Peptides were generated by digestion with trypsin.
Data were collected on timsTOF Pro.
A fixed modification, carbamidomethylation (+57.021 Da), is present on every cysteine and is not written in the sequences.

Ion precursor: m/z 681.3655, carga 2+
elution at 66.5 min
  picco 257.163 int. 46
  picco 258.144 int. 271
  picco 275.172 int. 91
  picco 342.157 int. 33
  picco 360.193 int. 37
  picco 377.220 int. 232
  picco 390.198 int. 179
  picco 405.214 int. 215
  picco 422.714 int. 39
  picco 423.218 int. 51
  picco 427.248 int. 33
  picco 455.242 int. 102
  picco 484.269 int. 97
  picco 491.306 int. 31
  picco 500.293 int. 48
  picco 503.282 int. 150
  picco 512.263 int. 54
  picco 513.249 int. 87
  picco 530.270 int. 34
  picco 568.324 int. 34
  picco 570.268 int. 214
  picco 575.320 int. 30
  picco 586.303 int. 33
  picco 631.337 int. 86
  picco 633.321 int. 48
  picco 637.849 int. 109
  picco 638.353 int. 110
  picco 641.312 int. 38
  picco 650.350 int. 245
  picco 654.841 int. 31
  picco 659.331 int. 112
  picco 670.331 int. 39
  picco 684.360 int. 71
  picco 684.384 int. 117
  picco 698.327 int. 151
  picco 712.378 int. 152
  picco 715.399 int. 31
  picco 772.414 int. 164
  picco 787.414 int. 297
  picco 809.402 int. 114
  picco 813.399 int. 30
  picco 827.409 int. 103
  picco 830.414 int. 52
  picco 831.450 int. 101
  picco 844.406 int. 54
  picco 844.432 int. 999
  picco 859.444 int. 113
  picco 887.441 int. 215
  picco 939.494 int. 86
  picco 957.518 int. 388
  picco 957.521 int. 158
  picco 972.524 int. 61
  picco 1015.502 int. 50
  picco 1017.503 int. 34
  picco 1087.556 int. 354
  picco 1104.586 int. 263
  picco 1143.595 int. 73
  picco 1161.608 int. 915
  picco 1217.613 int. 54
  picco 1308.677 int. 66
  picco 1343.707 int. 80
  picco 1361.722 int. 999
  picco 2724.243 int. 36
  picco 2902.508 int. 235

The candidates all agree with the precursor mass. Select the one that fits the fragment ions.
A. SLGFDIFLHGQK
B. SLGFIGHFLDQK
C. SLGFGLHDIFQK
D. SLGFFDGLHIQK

B. Matched b and y fragment ions: 9 for A, 18 for B, 13 for C and 8 for D.

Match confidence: almost certain, 99%
Annotation: y2-H2O 257.163, b3 258.144, y2 275.172, GHF internal 342.157, a4 377.220, y3 390.198, b4 405.214, y7^2 422.714, FIGH internal 455.242, y4 503.282, HFLD internal 513.249, b6 575.320, y5-NH3 633.321, y11^2 637.849, y11^2 isotope 638.353, y5 650.350, a7 684.384, b7 712.378, y6 787.414, y7-NH3 827.409, a8 831.450, y7 844.432, b8 859.444, y8 957.518, b9 972.524, b10 1087.556, y9 1104.586, y10-H2O 1143.595, y10 1161.608, parent 1361.722